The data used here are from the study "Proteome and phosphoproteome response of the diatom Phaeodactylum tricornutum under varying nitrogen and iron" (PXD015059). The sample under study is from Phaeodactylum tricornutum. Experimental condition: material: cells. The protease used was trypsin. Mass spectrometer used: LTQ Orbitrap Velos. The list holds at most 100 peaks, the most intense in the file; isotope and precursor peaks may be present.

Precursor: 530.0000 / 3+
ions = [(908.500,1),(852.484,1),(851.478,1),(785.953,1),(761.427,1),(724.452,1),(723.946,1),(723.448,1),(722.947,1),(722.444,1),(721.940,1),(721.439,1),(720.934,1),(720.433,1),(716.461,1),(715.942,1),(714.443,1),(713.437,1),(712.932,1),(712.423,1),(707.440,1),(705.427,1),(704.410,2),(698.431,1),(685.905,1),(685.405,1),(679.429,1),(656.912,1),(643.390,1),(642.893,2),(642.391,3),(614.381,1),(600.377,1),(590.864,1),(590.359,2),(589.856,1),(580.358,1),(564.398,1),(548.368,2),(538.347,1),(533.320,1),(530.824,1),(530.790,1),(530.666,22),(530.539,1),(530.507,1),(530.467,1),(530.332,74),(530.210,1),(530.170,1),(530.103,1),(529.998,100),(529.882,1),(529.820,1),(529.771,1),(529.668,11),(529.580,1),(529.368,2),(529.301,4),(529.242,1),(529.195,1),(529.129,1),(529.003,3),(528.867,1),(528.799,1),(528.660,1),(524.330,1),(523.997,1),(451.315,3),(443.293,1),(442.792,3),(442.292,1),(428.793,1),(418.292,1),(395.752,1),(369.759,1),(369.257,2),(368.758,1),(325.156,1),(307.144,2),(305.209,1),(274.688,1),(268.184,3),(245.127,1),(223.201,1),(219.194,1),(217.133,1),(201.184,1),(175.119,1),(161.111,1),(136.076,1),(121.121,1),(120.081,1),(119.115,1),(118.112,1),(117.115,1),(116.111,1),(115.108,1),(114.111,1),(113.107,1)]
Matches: {"[iTRAQ8plex]-K[iTRAQ8plex]FPFAITR": 0.99}
Molecular formula: C62[13C]14H122N18[15N]2O16
Calculated mass: 1586.9758 Da
Precursor mass error: +1.5 ppm
Intensity explained: 41%
Backbone bonds with an ion: 5 of 7
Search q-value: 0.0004
Species: Phaeodactylum tricornutum
Order not shown by the fragments: P3-A5
Fragment assignments: 113.107 is reporter; 114.111 is reporter; 115.108 is reporter; 116.111 is reporter; 117.115 is reporter; 118.112 is reporter; 119.115 is reporter; 121.121 is reporter; 175.119 is y_1; 369.257 is b_1^2; 369.759 is b_1^2 13C; 442.792 is b_2^2; 443.293 is b_2^2 13C; 523.997 is parent-H2O^3; 524.330 is parent-H2O^3 13C; 529.998 is parent^3; 600.377 is b_5^2; 656.912 is b_6^2; 698.431 is b_7-H2O^2; 704.410 is y_6; 707.440 is b_7^2; 851.478 is y_7; 852.484 is y_7 13C